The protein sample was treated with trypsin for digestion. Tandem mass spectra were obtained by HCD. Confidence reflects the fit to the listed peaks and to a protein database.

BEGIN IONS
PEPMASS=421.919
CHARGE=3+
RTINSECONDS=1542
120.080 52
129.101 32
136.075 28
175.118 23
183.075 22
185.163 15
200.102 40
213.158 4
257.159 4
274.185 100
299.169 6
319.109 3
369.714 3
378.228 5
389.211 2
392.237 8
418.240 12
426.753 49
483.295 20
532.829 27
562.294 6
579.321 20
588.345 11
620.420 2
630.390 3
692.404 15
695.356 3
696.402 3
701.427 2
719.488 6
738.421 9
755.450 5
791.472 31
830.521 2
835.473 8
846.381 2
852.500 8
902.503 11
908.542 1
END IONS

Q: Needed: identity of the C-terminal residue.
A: Arginine (R)

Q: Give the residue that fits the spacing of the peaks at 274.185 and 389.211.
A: The residue matching the gap of 115.026 is aspartate (D), residue mass 115.027.

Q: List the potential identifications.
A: AQVLPPLRDVR
Posterior probability: 0.99

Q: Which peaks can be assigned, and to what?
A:
m/z 175.12: y1
m/z 183.08: b2-NH3
m/z 185.16: int VL-CO
m/z 200.10: b2
m/z 213.16: int VL
m/z 257.16: y2-NH3
m/z 274.19: y2
m/z 299.17: b3
m/z 369.71: y6-NH3^2+
m/z 378.23: y6^2+
m/z 389.21: y3
m/z 418.24: y7-NH3^2+
m/z 426.75: y7^2+
m/z 483.30: y8^2+
m/z 532.83: y9^2+
m/z 579.32: int PPLRD
m/z 588.35: b6-H2O
m/z 701.43: b7-H2O
m/z 738.42: y6-NH3
m/z 755.45: y6
m/z 835.47: y7-NH3
m/z 852.50: y7

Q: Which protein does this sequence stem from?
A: Chaperone Ric-8A (RIC8A, Q9NPQ8), residues 354 to 364.

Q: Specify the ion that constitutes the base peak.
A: Ion: y2. m/z: 274.185. Corresponds to the last 2 residues (VR), charge 1+.

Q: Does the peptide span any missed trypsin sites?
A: 1 altogether: after R8.